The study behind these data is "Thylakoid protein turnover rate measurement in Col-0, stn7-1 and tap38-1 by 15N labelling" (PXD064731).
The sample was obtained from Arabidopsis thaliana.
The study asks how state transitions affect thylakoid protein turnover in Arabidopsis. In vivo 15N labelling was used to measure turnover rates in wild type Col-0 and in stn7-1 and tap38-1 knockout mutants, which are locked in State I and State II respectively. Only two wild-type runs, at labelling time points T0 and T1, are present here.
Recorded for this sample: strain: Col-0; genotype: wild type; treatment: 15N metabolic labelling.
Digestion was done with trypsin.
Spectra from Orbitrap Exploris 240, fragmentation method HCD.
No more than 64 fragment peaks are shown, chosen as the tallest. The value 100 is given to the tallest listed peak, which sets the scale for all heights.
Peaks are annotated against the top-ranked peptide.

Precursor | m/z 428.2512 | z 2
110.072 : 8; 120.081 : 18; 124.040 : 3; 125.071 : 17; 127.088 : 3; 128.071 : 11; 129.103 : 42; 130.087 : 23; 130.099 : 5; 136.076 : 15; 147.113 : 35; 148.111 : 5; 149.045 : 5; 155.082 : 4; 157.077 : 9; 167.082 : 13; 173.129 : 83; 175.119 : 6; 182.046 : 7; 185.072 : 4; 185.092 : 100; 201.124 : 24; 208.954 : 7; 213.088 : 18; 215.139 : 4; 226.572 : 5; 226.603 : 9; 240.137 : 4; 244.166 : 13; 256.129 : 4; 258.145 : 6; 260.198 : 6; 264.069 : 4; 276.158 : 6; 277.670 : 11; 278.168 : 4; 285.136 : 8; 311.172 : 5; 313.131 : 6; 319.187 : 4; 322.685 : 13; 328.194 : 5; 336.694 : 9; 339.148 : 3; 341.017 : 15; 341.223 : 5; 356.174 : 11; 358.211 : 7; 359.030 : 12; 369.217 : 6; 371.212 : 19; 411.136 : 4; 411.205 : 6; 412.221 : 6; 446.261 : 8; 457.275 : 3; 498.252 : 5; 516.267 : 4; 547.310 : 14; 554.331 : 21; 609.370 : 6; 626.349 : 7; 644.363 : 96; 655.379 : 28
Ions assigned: y(1) (147.113), y(2) (244.166), y(3) (358.211), y(4) (457.275), y(5) (554.331), y(5)^2 (277.670), y(6) (655.379), y(6)^2 (328.194), b(2) (201.124), y(1)-H2O (129.103), y(1)-NH3 (130.087), y(6)-H2O^2 (319.187), a(2) (173.129), int PVN (311.172), int TPVN (412.221)
Potential peptides:
1. SITPVNPK, 0.99
Modified residues: none
Molecular formula: C38H66N10O12
Precursor error: +2.0 ppm
Intensity explained: 35%
Order not shown by the fragments: S1-I2